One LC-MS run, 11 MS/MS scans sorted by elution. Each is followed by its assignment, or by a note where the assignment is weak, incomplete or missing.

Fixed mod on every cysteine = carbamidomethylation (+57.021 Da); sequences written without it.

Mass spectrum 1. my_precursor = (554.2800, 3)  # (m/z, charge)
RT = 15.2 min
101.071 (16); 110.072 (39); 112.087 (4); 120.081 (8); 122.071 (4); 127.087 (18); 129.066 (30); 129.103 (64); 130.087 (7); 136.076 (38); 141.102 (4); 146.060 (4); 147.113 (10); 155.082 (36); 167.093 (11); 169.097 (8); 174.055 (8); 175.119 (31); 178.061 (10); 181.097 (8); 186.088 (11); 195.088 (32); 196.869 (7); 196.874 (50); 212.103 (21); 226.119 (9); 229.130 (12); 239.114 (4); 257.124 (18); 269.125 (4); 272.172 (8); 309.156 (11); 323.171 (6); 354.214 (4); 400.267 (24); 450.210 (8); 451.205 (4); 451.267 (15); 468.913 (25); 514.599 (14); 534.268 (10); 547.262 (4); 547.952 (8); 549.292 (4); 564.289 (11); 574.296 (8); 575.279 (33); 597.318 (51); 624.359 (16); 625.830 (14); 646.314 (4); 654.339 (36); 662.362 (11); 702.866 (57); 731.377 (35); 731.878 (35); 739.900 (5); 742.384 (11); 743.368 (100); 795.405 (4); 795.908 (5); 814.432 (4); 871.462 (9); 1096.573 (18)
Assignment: AGAGPGGPPQKPAPSSQ(deam)R
Confidence: fairly high, 90%
Alternative assignments: -
Peak labels: 101.071 [a2] | 112.087 [imm. R-NH3] | 127.087 [int(GP-CO)] | 129.066 [b2] | 141.102 [int(PA-CO)] | 155.082 [int(GP)] | 169.097 [int(PA)] | 175.119 [y1] | 186.088 [int(GAG)] | 212.103 [int(GPG)] | 226.119 [int(PQ)] | 229.130 [a4] | 239.114 [b4-H2O] | 257.124 [b4] | 269.125 [int(GPGG)] | 309.156 [int(PGGP)] | 323.171 [int(PPQ)] | 354.214 [int(PQK)] | 450.210 [b7-H2O] | 451.267 [int(PPQK)] | 534.268 [int(PGGPPQ)] | 547.262 [b8-H2O] | 575.279 [y5] | 597.318 [y11++] | 625.830 [y12++] | 646.314 [y6] | 654.339 [y13++] | 702.866 [y14++] | 731.377 [y15++] | 731.878 [y15++ isotope] | 743.368 [y7] | 795.405 [y17++] | 795.908 [y17++ isotope] | 871.462 [y8] | 1096.573 [y10]

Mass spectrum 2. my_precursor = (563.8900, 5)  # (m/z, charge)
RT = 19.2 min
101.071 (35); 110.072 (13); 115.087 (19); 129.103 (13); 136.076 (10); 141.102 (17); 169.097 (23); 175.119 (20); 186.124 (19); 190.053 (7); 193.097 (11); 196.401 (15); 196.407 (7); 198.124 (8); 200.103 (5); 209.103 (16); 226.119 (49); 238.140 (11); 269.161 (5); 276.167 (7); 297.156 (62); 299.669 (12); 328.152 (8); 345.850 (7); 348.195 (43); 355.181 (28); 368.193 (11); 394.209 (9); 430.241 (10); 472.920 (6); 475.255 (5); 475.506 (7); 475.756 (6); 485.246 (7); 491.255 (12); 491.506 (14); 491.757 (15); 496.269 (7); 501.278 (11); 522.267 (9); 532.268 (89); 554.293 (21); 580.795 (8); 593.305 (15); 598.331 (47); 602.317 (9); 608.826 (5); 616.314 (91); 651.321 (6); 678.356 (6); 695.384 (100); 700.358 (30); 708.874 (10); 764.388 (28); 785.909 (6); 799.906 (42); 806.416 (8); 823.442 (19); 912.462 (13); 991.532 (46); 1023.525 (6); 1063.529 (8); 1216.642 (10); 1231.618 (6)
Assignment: HAHHRPQAQPAPAQAPQPAQPPATGPR selected as M+1
Confidence: fairly high, 90%
Alternative assignments: -
Peak labels: 101.071 [imm. Q] | 110.072 [imm. H] | 141.102 [int(PA-CO)] | 169.097 [int(PA)] | 175.119 [y1] | 198.124 [int(PQ-CO)] | 200.103 [int(QA)] | 209.103 [b2] | 226.119 [int(PQ)] | 297.156 [int(PQA)] | 299.669 [y6++] | 328.152 [b3-H2O] | 348.195 [y7++] | 355.181 [b9+++] | 368.193 [int(AQPA)] | 394.209 [int(QPAP)] | 430.241 [y4] | 496.269 [y10++] | 501.278 [y5] | 522.267 [int(PQAQP)] | 532.268 [b9++] | 580.795 [b10++] | 593.305 [int(PQAQPA)] | 598.331 [y6] | 608.826 [y12++] | 616.314 [b11++] | 678.356 [y7-NH3] | 695.384 [y7] | 700.358 [b13++] | 764.388 [b14++] | 799.906 [b15++] | 806.416 [y8-NH3] | 823.442 [y8] | 912.462 [b17++] | 991.532 [y10] | 1063.529 [b9] | 1216.642 [y12] | 1231.618 [b11]

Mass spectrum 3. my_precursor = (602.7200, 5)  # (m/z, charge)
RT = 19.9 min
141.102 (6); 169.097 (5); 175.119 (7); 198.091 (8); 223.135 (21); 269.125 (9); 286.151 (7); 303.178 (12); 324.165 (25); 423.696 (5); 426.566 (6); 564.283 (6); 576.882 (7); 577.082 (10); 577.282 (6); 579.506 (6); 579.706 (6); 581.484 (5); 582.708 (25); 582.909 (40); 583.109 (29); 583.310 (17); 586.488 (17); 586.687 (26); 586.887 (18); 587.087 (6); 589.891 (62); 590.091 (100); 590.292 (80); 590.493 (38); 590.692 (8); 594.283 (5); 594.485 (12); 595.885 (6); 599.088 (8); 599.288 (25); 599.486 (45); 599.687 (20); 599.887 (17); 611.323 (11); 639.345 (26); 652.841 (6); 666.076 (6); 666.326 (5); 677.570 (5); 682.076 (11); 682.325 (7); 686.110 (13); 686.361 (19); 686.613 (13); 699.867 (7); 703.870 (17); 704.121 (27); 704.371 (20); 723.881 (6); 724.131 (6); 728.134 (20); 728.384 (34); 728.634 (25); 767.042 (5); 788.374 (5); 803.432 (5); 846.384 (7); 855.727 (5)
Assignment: VPASQ(deam)PRPESKPESQIPPQRPQRDQR
Confidence: very low, 35%
Alternative assignments: VPASQPRPESKPESQIPPQRPQRDQR selected as M+1 [very low, 20%]
Peak labels for the leading candidate: 175.119 [y1] | 286.151 [y2-NH3] | 303.178 [y2] | 426.566 [y10+++] | 582.909 [y25^5] | 583.109 [y25^5 isotope] | 583.310 [y25^5 2nd isotope] | 611.323 [y15+++] | 639.345 [y10++] | 803.432 [y13++]

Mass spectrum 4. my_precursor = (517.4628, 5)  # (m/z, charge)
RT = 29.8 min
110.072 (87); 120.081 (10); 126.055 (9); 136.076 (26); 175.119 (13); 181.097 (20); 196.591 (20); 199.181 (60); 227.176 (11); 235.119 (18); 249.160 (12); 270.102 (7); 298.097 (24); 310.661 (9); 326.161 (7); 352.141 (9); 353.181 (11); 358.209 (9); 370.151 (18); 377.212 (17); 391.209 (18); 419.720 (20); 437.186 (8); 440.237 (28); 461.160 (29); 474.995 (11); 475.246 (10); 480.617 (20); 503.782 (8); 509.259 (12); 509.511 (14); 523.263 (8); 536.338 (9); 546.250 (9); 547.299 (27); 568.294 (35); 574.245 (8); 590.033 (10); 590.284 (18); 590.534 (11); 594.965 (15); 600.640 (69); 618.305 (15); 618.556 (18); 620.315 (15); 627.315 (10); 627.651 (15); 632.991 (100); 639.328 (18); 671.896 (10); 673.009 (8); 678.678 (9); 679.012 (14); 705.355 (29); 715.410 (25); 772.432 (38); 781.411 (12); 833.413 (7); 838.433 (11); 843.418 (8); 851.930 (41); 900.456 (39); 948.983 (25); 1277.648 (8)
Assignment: LLYCHPPPGRDPVTFQHQHQR
Confidence: high, 99%
Alternative assignments: -
Peak labels: 110.072 [imm. H] | 120.081 [imm. F] | 136.076 [imm. Y] | 175.119 [y1] | 199.181 [a2] | 227.176 [b2] | 235.119 [int(HP)] | 270.102 [int(CH-CO)] | 298.097 [int(CH)] | 353.181 [y5++] | 437.186 [int(LYC)] | 440.237 [y3] | 461.160 [int(YCH)] | 523.263 [int(PPGRD)] | 568.294 [y4] | 574.245 [int(LYCH)] | 600.640 [y15+++] | 620.315 [int(PPPGRD)] | 632.991 [y16+++] | 639.328 [y10++] | 678.678 [y17+++] | 679.012 [y17+++ isotope] | 705.355 [y5] | 833.413 [y6] | 843.418 [y14-NH3++] | 851.930 [y14++] | 900.456 [y15++] | 948.983 [y16++] | 1277.648 [y10]

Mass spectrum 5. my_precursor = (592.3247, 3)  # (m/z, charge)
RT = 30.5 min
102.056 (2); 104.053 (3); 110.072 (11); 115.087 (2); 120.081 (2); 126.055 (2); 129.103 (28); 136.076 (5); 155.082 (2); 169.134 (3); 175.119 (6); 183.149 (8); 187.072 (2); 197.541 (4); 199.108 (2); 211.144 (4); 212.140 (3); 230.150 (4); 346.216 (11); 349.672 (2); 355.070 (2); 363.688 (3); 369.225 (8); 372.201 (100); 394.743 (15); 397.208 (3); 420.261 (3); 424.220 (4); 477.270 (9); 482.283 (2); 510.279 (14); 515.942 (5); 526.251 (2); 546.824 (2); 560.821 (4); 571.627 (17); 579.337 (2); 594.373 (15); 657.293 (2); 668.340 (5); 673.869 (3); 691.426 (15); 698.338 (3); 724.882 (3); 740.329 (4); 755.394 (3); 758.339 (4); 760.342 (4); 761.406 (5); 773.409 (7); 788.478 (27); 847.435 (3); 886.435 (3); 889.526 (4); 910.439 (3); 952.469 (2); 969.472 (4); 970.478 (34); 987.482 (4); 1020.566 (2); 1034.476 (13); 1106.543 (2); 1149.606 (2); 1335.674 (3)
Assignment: KTPLGEEMTPPPKPPR
Confidence: high, 99%
Alternative assignments: -
Peak labels: 102.056 [imm. E] | 104.053 [imm. M] | 175.119 [y1] | 212.140 [b2-H2O] | 230.150 [b2] | 346.216 [y6++] | 369.225 [y3] | 394.743 [y7++] | 397.208 [int(PLGE)] | 420.261 [int(PPPK)] | 515.942 [y14+++] | 526.251 [int(PLGEE)] | 594.373 [y5] | 657.293 [int(PLGEEM)] | 668.340 [y12++] | 691.426 [y6] | 724.882 [y13++] | 755.394 [b7] | 773.409 [y14++] | 788.478 [y7] | 886.435 [b8] | 889.526 [y8] | 969.472 [b9-H2O] | 987.482 [b9] | 1020.566 [y9] | 1149.606 [y10] | 1335.674 [y12]

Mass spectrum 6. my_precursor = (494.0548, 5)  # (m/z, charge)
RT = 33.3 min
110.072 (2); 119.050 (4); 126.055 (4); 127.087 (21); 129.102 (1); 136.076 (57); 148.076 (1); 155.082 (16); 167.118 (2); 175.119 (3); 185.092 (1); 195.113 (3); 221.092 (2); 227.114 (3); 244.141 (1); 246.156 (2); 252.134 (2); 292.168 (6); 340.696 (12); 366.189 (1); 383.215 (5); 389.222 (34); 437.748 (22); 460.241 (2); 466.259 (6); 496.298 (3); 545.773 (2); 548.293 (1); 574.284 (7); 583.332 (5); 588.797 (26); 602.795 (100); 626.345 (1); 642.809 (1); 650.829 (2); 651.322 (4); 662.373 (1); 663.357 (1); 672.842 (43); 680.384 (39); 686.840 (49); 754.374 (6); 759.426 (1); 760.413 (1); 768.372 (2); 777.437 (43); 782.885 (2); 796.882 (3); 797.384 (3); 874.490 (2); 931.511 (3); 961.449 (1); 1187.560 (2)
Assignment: SREVSGFRGGGGGPAYGPPPSLHAR
Confidence: high, 99%
Alternative assignments: -
Peak labels: 110.072 [imm. H] | 127.087 [int(GP-CO)] | 136.076 [imm. Y] | 155.082 [int(GP)] | 175.119 [y1] | 185.092 [int(PS)] | 195.113 [y5+++] | 221.092 [int(YG)] | 227.114 [b2-NH3] | 244.141 [b2] | 246.156 [y2] | 252.134 [int(GPP)] | 292.168 [y5++] | 340.696 [y6++] | 366.189 [y3-NH3] | 383.215 [y3] | 389.222 [y7++] | 437.748 [y8++] | 460.241 [b8++] | 466.259 [y9++] | 496.298 [y4] | 545.773 [b11++] | 574.284 [b12++] | 583.332 [y5] | 602.795 [b13++] | 642.809 [b14-NH3++] | 651.322 [b14++] | 662.373 [y6-H2O] | 663.357 [y6-NH3] | 680.384 [y6] | 686.840 [b15++] | 759.426 [y7-H2O] | 760.413 [y7-NH3] | 768.372 [b16++] | 777.437 [y7] | 796.882 [b17++] | 797.384 [b17++ isotope] | 874.490 [y8] | 931.511 [y9] | 1187.560 [b13-NH3]

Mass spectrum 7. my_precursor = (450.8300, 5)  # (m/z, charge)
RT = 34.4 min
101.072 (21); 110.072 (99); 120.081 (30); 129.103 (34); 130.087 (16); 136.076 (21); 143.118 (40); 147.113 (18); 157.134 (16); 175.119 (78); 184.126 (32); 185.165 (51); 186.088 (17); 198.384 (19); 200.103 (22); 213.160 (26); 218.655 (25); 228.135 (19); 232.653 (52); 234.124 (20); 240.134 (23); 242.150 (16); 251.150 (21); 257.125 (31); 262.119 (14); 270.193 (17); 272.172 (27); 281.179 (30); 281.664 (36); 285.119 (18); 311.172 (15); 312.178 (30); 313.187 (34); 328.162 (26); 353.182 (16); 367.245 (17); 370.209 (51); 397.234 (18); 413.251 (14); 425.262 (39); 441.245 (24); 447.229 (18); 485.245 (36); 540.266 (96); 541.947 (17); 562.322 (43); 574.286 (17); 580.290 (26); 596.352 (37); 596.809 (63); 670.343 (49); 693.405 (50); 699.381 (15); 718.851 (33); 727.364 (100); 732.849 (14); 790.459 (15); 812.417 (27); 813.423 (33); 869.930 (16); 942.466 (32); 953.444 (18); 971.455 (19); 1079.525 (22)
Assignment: IAQGAAN(deam)GINFLHENHHIHR
Confidence: high, 99%
Alternative assignments: -
Peak labels: 101.072 [imm. Q] | 110.072 [imm. H] | 120.081 [imm. F] | 157.134 [a2] | 175.119 [y1] | 186.088 [int(QG)] | 200.103 [int(AQ)] | 228.135 [int(IN)] | 234.124 [int(NF-CO)] | 251.150 [int(LH)] | 257.125 [int(AQG)] | 262.119 [int(NF)] | 281.664 [y4++] | 312.178 [y2] | 313.187 [b3] | 328.162 [int(AQGA)] | 353.182 [b4-NH3] | 370.209 [b4] | 413.251 [a5] | 425.262 [y3] | 441.245 [b5] | 447.229 [y10+++] | 485.245 [y11+++] | 540.266 [y8++] | 541.947 [y13+++] | 562.322 [y4] | 580.290 [y14+++] | 596.809 [y9++] | 670.343 [y10++] | 699.381 [y5] | 718.851 [y11-NH3++] | 727.364 [y11++] | 812.417 [y13++] | 813.423 [y6] | 869.930 [y14++] | 942.466 [y7] | 1079.525 [y8]

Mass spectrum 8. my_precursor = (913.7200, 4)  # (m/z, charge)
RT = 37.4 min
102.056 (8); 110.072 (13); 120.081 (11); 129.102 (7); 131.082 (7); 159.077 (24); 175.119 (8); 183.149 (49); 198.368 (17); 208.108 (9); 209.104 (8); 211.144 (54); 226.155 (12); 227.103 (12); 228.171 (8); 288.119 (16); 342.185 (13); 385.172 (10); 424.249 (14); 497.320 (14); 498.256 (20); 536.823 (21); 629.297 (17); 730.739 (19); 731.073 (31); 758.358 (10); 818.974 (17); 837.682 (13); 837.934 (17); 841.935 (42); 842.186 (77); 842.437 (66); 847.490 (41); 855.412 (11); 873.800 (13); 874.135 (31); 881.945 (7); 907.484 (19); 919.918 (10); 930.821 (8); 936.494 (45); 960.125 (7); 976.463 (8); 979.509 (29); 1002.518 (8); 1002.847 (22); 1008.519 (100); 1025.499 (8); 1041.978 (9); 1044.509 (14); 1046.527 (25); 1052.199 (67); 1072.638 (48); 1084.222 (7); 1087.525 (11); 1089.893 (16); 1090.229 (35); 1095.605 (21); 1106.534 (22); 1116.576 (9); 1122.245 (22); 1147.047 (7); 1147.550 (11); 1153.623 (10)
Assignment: TGEPLMSESTSNIDQGPRDHSVQLPKPVHKPNR
Confidence: fairly high, 90%
Alternative assignments: -
Peak labels: 102.056 [imm. E] | 110.072 [imm. H] | 131.082 [a2] | 159.077 [b2] | 175.119 [y1] | 183.149 [int(PL-CO)] | 211.144 [int(PL)] | 226.155 [int(PK)] | 227.103 [int(EP)] | 288.119 [b3] | 342.185 [int(PLM)] | 385.172 [b4] | 424.249 [y7++] | 498.256 [b5] | 536.823 [y9++] | 629.297 [b6] | 730.739 [y19+++] | 731.073 [y19+++ isotope] | 818.974 [y14++] | 841.935 [y30++++] | 842.186 [y30++++ isotope] | 842.437 [y30++++ 2nd isotope] | 847.490 [y7] | 873.800 [y23+++] | 874.135 [y23+++ isotope] | 907.484 [y24+++] | 936.494 [y25+++] | 979.509 [y26+++] | 1008.519 [y27+++] | 1052.199 [y28+++] | 1072.638 [y9] | 1089.893 [y29+++] | 1090.229 [y29+++ isotope] | 1095.605 [y19++] | 1122.245 [y30+++]

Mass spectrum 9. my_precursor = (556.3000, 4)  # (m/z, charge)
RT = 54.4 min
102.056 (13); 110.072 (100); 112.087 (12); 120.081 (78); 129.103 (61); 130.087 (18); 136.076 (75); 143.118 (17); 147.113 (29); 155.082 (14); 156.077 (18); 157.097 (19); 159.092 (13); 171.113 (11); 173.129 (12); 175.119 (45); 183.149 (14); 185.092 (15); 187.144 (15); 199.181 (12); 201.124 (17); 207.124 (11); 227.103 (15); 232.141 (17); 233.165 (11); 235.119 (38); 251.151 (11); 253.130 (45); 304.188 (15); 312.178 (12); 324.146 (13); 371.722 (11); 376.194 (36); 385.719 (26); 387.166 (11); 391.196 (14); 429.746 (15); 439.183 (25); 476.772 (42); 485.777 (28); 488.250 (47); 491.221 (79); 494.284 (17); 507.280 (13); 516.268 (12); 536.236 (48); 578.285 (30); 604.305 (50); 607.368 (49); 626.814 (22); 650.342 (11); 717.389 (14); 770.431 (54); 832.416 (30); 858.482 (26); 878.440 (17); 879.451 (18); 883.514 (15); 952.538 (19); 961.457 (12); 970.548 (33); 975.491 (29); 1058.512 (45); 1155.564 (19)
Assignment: RHTVLYISPPPEDLLDNSR
Confidence: fairly high, 90%
Alternative assignments: -
Peak labels: 102.056 [imm. E] | 110.072 [imm. H] | 112.087 [imm. R-NH3] | 136.076 [imm. Y] | 157.097 [int(SP-CO)] | 173.129 [int(TV-CO)] | 175.119 [y1] | 185.092 [int(SP)] | 201.124 [int(TV)] | 227.103 [int(PE)] | 304.188 [b5++] | 376.194 [y3] | 385.719 [b6++] | 439.183 [int(PPED)] | 476.772 [b8-H2O++] | 485.777 [b8++] | 491.221 [y4] | 494.284 [b4] | 536.236 [int(PPPED)] | 578.285 [y10++] | 604.305 [y5] | 607.368 [b5] | 626.814 [y11++] | 717.389 [y6] | 770.431 [b6] | 832.416 [y7] | 883.514 [b7] | 952.538 [b8-H2O] | 961.457 [y8] | 970.548 [b8] | 1058.512 [y9] | 1155.564 [y10]

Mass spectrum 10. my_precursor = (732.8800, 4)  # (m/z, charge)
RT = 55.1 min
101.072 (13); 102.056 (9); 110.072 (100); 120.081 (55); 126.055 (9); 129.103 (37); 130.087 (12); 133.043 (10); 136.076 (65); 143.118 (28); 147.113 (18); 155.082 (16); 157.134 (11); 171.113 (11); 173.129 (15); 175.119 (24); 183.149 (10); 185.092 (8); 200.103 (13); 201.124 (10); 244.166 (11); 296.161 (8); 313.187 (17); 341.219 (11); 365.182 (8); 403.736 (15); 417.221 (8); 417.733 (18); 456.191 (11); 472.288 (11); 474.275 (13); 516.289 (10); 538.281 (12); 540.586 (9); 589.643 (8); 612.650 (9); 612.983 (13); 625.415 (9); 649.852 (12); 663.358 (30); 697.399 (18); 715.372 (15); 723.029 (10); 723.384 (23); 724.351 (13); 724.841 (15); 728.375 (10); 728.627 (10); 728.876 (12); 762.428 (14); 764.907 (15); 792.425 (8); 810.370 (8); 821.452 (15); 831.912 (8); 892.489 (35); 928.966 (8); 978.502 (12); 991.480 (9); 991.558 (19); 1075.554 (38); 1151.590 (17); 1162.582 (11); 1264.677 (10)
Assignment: LRPSSVGHLVDHMVHTSPSEVFVNQR
Confidence: high, 99%
Alternative assignments: -
Peak labels: 101.072 [imm. Q] | 102.056 [imm. E] | 110.072 [imm. H] | 120.081 [imm. F] | 175.119 [y1] | 185.092 [int(PS)] | 417.221 [y3] | 417.733 [b8++] | 474.275 [b9++] | 516.289 [y4] | 538.281 [y9++] | 589.643 [b16+++] | 649.852 [b12++] | 663.358 [y5] | 697.399 [b7] | 715.372 [b13++] | 723.029 [b20+++] | 728.375 [p-H2O++++] | 728.627 [p-NH3++++] | 728.876 [p-NH3++++ isotope] | 762.428 [y6] | 764.907 [b14++] | 978.502 [y8] | 991.480 [y17++] | 1075.554 [y9] | 1162.582 [y10]

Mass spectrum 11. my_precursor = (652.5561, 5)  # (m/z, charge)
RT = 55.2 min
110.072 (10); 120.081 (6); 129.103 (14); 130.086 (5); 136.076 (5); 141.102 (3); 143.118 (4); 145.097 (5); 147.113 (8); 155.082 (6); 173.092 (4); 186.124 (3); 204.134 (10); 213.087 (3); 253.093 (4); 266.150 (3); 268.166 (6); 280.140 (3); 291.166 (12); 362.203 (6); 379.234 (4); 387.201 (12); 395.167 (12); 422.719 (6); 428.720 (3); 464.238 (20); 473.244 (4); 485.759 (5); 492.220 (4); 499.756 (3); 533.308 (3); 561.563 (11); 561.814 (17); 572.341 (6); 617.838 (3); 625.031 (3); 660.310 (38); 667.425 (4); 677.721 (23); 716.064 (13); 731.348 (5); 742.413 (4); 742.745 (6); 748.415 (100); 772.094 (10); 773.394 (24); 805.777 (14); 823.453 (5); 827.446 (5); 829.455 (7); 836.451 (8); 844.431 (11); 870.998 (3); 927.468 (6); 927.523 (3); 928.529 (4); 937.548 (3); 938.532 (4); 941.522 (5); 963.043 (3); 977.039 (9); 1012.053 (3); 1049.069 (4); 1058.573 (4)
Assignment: AAHDPPALATAPDGTPPRLPFRAPPATPLASGK
Confidence: high, 99%
Alternative assignments: -
Peak labels: 110.072 [imm. H] | 120.081 [imm. F] | 129.103 [y1-H2O] | 130.086 [y1-NH3] | 147.113 [y1] | 173.092 [y4-NH3++] | 186.124 [y2-H2O] | 204.134 [y2] | 213.087 [int(DP)] | 253.093 [int(HD)] | 266.150 [int(PPA)] | 280.140 [b3] | 291.166 [y3] | 362.203 [y4] | 379.234 [int(PPAL)] | 387.201 [b8++] | 395.167 [b4] | 422.719 [b9++] | 464.238 [b10-H2O++] | 473.244 [b10++] | 492.220 [b5] | 499.756 [b11-H2O++] | 572.341 [y6] | 625.031 [y18+++] | 660.310 [b7] | 677.721 [y20+++] | 716.064 [y21+++] | 748.415 [y22+++] | 772.094 [y23+++] | 773.394 [b8] | 805.777 [y24+++] | 829.455 [y25+++] | 844.431 [b9] | 927.468 [b10-H2O] | 928.529 [y18-NH3++] | 938.532 [y10]

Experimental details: In terms of species, the sample is from Homo sapiens. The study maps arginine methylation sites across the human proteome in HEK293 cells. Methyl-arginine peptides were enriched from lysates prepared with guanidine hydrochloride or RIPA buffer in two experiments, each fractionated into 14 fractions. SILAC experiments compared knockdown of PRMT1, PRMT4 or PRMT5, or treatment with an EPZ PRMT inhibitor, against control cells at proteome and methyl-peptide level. The sample: strain: HEK293; material: cells; fraction: 04. The sample was digested using trypsin. Fragmentation mode: HCD.